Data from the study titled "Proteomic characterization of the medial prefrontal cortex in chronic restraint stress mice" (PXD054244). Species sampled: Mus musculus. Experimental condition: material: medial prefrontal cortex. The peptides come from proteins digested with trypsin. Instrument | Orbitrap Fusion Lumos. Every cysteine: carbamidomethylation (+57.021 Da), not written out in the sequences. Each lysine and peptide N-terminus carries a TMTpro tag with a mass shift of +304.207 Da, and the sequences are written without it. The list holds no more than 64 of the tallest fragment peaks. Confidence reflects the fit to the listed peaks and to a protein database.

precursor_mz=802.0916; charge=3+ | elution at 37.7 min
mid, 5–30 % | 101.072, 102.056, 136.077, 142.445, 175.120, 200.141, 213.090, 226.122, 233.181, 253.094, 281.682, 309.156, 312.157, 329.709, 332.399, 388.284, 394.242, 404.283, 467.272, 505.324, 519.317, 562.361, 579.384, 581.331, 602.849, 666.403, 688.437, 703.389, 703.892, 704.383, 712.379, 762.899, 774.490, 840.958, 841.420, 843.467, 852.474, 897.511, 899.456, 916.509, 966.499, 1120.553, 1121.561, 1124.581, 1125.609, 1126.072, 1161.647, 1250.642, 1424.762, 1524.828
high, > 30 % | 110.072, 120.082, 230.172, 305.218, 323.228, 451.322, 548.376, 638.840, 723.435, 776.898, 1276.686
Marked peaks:
451.322	y1+
579.384	y2+
666.403	y3+
723.435	y4+
852.474	y5+
562.361	b2+
281.682	b2++
467.272	b5++
1161.647	b7+
581.331	b7++
1276.686	b8+
638.840	b8++
712.379	b9++
776.898	b10++
841.420	b11++
329.709	b3-NH3++
394.242	b4-NH3++
916.509	b5-NH3+
101.072	imm(Q)
102.056	imm(E)
120.082	imm(F)
305.218	tag ion
Leading candidate: TRLEELDDFEEGSQK
Reliability: 99%
Modified residues: only the fixed ones
Monoisotopic mass: 2403.2415 Da
Share of listed intensity explained: 46%
Cleavages seen: 10 of 14
Source protein: VPS35 endosomal protein-sorting factor-like (Vps35l, Q8BWQ6)
Organism: Mus musculus
Order taken from the database: T1-R2, L3-E5, L6-D7